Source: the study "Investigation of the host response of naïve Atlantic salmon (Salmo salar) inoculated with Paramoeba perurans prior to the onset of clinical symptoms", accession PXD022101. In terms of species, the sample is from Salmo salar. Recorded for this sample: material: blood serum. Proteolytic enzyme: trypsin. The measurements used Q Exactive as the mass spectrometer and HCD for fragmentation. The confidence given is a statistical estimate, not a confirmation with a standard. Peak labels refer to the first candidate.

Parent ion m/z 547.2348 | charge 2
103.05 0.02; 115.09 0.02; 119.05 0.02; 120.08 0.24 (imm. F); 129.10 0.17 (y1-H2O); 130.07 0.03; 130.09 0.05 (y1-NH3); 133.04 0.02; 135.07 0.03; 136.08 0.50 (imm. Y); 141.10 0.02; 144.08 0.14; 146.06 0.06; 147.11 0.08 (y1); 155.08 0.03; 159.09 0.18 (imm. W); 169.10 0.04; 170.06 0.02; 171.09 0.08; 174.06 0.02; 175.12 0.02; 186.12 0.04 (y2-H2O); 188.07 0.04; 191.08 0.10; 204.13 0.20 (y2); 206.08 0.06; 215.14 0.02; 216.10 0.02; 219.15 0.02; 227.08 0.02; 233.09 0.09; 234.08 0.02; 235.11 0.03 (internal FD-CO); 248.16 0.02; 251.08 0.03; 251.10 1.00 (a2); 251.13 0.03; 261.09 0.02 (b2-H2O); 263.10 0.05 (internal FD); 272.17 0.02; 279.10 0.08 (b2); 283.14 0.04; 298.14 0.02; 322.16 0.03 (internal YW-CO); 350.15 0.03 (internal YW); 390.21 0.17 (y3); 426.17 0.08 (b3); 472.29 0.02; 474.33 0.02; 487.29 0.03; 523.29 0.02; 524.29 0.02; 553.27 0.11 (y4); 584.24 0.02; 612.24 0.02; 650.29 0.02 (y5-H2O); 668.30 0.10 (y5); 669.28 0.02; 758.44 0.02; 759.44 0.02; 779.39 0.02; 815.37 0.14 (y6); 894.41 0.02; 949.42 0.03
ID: DYFDYWGK (99%)
Chemical formula: C54H64N10O15
Precursor error: -0.2 ppm
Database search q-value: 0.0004
From protein: LOW QUALITY PROTEIN: uncharacterized protein (LOC106601675, A0ABM3EK03)
Species: Salmo salar
Peptide ends: one end was not made by the enzyme
Order not fixed by the main ion series: D1-Y2